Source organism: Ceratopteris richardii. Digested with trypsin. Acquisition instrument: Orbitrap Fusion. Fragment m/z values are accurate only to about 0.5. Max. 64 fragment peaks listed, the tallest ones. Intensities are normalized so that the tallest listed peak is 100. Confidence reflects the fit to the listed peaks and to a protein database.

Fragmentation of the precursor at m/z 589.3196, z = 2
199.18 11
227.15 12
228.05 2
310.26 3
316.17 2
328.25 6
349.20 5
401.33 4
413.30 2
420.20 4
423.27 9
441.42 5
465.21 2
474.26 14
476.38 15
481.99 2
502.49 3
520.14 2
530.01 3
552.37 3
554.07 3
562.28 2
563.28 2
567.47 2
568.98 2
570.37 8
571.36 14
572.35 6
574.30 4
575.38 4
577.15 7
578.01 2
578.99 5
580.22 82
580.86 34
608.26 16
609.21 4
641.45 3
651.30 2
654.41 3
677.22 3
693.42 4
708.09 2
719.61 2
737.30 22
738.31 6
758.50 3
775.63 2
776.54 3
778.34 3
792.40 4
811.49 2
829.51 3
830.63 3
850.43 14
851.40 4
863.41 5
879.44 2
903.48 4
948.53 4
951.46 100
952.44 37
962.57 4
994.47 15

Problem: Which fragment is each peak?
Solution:
* 349.20 = y3
* 420.20 = y4
* 608.26 = y6
* 737.30 = y7
* 850.43 = y8
* 951.46 = y9
* 476.38 = y9^2+
* 227.15 = b2
* 328.25 = b3
* 441.42 = b4
* 570.37 = b5
* 758.50 = b7
* 829.51 = b8
* 310.26 = b3-H2O
* 423.27 = b4-H2O
* 552.37 = b5-H2O
* 811.49 = b8-H2O
* 199.18 = a2
* 413.30 = a4
* 580.22 = p-H2O^2+
* 609.21 = y6 13C
* 738.31 = y7 13C
* 851.40 = y8 13C
* 952.44 = y9 13C

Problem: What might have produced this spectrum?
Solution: LITLESTASDK
Confidence in the match: confident

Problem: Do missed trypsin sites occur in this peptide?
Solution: Missed sites: 0.